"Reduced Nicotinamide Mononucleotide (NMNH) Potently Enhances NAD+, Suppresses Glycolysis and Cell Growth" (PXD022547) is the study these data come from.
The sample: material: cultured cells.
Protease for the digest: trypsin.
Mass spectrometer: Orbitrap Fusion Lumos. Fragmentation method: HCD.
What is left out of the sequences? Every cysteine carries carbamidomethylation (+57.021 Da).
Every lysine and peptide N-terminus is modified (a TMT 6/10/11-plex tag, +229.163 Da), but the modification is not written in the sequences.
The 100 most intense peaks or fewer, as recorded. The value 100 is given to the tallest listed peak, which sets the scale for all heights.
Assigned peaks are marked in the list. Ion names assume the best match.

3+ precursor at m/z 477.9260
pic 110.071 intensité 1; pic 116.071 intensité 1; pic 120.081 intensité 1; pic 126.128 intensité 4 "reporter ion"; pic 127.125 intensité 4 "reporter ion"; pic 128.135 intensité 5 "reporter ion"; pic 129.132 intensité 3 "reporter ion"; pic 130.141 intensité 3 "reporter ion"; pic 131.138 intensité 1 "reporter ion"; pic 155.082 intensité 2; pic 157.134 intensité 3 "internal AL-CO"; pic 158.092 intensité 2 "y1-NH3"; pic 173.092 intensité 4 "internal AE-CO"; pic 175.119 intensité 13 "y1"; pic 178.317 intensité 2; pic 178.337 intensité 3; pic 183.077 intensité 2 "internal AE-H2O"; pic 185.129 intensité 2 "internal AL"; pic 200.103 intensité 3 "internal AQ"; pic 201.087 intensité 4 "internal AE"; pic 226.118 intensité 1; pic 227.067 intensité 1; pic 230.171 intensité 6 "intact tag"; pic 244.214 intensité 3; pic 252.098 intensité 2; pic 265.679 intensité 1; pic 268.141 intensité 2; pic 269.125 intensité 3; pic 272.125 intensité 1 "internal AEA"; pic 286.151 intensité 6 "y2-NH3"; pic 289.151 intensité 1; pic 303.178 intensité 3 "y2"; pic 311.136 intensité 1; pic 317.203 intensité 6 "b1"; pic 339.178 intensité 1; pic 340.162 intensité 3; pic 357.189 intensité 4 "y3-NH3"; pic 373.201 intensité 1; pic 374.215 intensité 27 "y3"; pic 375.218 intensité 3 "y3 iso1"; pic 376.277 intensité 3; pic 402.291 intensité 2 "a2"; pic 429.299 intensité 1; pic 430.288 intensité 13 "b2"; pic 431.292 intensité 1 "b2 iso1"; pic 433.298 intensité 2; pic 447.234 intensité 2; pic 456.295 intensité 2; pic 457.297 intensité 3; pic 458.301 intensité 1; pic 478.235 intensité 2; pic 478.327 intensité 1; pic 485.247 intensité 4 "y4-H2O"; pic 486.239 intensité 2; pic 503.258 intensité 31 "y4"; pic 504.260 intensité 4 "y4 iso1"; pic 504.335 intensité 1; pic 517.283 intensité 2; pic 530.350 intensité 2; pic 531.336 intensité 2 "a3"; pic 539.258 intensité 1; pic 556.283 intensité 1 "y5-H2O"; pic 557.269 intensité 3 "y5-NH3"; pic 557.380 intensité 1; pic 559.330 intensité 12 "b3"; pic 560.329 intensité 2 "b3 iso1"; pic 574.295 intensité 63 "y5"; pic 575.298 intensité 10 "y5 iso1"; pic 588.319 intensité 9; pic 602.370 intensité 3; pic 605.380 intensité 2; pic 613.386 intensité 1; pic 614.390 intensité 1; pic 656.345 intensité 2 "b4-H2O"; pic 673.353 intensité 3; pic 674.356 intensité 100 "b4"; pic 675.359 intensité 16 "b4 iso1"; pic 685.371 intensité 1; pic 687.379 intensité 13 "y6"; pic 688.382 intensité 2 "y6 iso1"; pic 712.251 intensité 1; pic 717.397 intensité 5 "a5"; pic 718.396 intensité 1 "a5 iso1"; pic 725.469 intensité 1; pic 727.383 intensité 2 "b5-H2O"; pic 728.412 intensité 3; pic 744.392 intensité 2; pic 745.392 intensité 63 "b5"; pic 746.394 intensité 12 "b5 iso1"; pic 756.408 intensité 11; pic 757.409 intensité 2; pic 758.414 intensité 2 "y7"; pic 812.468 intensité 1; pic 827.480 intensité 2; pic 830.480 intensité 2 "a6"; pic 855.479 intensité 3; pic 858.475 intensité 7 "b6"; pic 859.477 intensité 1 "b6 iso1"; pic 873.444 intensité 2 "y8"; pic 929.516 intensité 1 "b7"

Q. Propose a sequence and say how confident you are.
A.
1. SLEDALAEAQR (prob. 99%)

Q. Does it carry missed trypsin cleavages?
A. No missed sites.